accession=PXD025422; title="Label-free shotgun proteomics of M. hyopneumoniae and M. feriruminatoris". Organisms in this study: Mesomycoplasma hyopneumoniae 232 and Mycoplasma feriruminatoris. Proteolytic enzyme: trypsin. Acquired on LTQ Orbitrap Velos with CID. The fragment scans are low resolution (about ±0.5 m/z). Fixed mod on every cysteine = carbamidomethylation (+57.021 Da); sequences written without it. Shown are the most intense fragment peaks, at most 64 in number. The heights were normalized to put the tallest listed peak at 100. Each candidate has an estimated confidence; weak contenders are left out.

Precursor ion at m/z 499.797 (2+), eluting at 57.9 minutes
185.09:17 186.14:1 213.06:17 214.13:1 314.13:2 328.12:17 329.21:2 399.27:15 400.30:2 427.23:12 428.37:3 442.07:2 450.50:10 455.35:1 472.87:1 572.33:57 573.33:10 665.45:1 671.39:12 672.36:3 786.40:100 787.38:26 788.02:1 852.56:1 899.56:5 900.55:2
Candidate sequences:
* VLDVPNTLK, probability 0.99
Mods: none
Matched intensity: 95%
Source protein: Uncharacterized protein (mhp478, Q600H7)
Location: 211-219
Species: Mesomycoplasma hyopneumoniae
Stretches of unproven order: P5-L8
Marked peaks: 185.09 [a2]; 213.06 [b2]; 328.12 [b3]; 399.27 [a4]; 427.23 [b4]; 428.37 [b4 13C]; 450.50 [y8++]; 572.33 [y5]; 573.33 [y5 13C]; 671.39 [y6]; 672.36 [y6 13C]; 786.40 [y7]; 787.38 [y7 13C]; 852.56 [b8]; 899.56 [y8]; 900.55 [y8 13C]